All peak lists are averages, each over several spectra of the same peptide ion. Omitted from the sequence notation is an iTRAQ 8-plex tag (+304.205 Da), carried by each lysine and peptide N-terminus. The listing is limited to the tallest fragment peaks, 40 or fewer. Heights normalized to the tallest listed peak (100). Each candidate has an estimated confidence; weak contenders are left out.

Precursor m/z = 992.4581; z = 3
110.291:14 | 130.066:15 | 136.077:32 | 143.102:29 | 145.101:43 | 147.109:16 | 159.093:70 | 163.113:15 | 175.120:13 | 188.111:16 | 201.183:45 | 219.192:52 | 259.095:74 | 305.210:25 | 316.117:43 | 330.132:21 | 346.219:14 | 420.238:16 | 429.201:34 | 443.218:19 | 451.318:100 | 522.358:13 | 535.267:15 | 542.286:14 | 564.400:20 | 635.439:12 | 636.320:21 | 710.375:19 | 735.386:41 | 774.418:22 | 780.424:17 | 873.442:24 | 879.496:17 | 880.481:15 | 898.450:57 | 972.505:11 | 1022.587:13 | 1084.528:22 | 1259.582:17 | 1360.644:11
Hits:
- DDTVYWVESDTTGDDVYGNHQVR: almost certain, 99%
PTMs: only the fixed ones
Monoisotopic mass: 2974.3524 Da
Bonds covered: 12 of 22
Source protein: Probable dimethyl sulfoxide reductase chain YnfF (ynfF, P77783)
Taxon: Escherichia coli
Peak identities:
m/z 136.077: imm. Y
m/z 159.093: imm. W
m/z 175.120: y1+
m/z 305.210: intact tag
m/z 330.132: internal DDV
m/z 420.238: b1+
m/z 535.267: b2+
m/z 636.320: b3+
m/z 710.375: y6+
m/z 735.386: b4+
m/z 873.442: y7+
m/z 898.450: b5+
m/z 972.505: y8+
m/z 1084.528: b6+
m/z 1259.582: y11+
m/z 1360.644: y12+

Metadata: Source organism: Escherichia coli. Fragmentation was carried out by HCD.